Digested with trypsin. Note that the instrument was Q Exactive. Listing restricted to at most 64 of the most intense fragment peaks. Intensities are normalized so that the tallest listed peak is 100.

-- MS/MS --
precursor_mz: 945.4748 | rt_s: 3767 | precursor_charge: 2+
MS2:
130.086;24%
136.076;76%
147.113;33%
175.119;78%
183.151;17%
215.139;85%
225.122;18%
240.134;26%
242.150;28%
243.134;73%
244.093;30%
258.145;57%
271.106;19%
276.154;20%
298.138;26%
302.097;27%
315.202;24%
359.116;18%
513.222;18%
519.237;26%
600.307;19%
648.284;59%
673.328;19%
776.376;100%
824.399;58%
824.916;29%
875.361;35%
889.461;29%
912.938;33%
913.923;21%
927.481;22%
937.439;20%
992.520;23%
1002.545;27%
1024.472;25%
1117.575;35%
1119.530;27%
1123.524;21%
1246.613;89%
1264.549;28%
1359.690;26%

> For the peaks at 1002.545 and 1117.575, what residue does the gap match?
The gap equals 115.030 and corresponds to aspartate (D), which has a residue mass of 115.027.

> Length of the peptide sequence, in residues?
Its length is 16 residues.

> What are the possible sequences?
1. LESNSLEDLLKEDQEK 99%

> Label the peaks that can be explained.
y1-NH3+: 130.086
y1+: 147.113
a2+: 215.139
b2-H2O+: 225.122
b2+: 243.134
DQ internal: 244.093
y2-H2O+: 258.145
y2+: 276.154
b5-H2O+: 513.222
y4+: 519.237
y5+: 648.284
y6+: 776.376
y14++: 824.399
y7+: 889.461
y8+: 1002.545
y9+: 1117.575
y10+: 1246.613
y11+: 1359.690

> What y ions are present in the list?
y1, y2, y4, y5, y6, y7, y8, y9, y10, y11 and y14.

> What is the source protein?
Tyrosine-protein kinase (DPMN_064940, A0A9D4CD60), residues 29 to 44; it is shared, with other genes numbering 1.

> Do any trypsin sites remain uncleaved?
1 left uncut: after K11.